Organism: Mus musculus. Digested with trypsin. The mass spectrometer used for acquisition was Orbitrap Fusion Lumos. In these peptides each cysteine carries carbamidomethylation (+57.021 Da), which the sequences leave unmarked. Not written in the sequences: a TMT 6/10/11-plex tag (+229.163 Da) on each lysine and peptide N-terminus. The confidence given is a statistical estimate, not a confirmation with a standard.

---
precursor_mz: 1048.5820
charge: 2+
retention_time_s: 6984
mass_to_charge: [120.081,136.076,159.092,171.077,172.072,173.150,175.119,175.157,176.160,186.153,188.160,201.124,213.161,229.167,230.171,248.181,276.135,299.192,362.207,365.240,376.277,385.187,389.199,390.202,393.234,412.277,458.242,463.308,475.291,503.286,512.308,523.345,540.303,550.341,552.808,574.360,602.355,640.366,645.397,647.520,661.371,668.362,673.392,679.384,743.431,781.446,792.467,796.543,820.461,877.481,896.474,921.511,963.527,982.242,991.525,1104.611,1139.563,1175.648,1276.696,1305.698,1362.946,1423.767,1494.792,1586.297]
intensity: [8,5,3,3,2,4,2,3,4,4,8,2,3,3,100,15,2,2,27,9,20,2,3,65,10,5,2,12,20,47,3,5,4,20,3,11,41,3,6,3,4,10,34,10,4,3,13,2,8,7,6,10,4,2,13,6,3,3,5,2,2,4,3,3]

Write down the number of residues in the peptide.
Its length is 15 residues.

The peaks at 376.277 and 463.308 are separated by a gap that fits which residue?
The difference is 87.031, which corresponds to serine (S), residue mass 87.032.

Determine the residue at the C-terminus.
K = lysine.

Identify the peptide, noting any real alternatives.
1. CLVAFGNLAELESSK (very strong, 99%)

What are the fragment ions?
- 120.081: Imm-F
- 172.072: int GN
- 213.161: int LV
- 230.171: intact tag
- 276.135: int AFG
- 362.207: a1
- 376.277: y1
- 390.202: b1
- 463.308: y2
- 475.291: a2
- 503.286: b2
- 550.341: y3
- 574.360: a3
- 602.355: b3
- 645.397: a4
- 661.371: y4-H2O
- 673.392: b4
- 679.384: y4
- 792.467: y5
- 820.461: b5
- 877.481: b6
- 921.511: y6
- 963.527: a7
- 991.525: b7
- 1104.611: b8
- 1175.648: b9
- 1276.696: y10
- 1423.767: y11
- 1494.792: y12

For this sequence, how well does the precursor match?
The calculated m/z equals 1048.5767; accordingly, the error equals +5.0 ppm.

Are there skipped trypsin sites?
No.